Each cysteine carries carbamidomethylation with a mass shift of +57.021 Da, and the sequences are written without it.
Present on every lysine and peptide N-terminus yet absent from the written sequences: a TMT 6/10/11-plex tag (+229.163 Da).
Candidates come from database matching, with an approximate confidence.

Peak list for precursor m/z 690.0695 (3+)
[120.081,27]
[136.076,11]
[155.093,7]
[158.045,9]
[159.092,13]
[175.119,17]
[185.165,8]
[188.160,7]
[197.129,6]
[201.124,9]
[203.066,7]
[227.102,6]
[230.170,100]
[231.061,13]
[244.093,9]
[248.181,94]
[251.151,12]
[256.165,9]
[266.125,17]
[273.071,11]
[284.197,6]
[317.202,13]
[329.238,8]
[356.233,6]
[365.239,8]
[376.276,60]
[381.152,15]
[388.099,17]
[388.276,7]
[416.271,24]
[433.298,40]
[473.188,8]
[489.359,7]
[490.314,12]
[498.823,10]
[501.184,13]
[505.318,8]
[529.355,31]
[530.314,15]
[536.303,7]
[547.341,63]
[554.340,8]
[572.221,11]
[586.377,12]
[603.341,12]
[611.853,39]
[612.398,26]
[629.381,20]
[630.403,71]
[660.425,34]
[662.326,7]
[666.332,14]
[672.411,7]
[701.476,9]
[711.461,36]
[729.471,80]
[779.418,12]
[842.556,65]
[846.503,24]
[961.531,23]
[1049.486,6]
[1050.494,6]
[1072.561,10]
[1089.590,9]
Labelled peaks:
mz,ion
230.17,whole tag
729.47,b5
630.40,b4
842.56,b6
547.34,y3
376.28,y1
433.30,y2
611.85,b9²⁺
711.46,b5-H2O
660.43,y4
529.36,b3
612.40,b4-H2O
416.27,b2
846.50,y5
961.53,y6
266.13,internal HQ
381.15,internal HQD
530.31,y3-NH3
159.09,imm. W
317.20,b1
490.31,b7²⁺
251.15,internal LH
603.34,b9-NH3²⁺
1072.56,y7-NH3
244.09,internal QD
1089.59,y7
701.48,a5
201.12,internal TV
554.34,b8²⁺
388.28,a2
Proposed peptide: SVLTVLHQDWLNGK
Reliability: 99%
Modified residues: only the fixed ones
Monoisotopic mass: 2067.1883 Da
Explained intensity: 67%
Bonds covered: 13 of 13
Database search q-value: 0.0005
Precursor neutral mass: 2067.187 Da
Peptide ends: one end was not made by the enzyme

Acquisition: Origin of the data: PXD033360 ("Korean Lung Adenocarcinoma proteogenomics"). Sample: Homo sapiens. Sample conditions: material: lung tissue; clinical group: never-smoker lung adenocarcinoma without EGFR or ALK alteration; extract: tryptic peptides, high-pH reversed-phase fraction, global proteome; fraction: 12. The digesting enzyme was trypsin. Mass spectrometer: Q Exactive. Fragmentation method: HCD.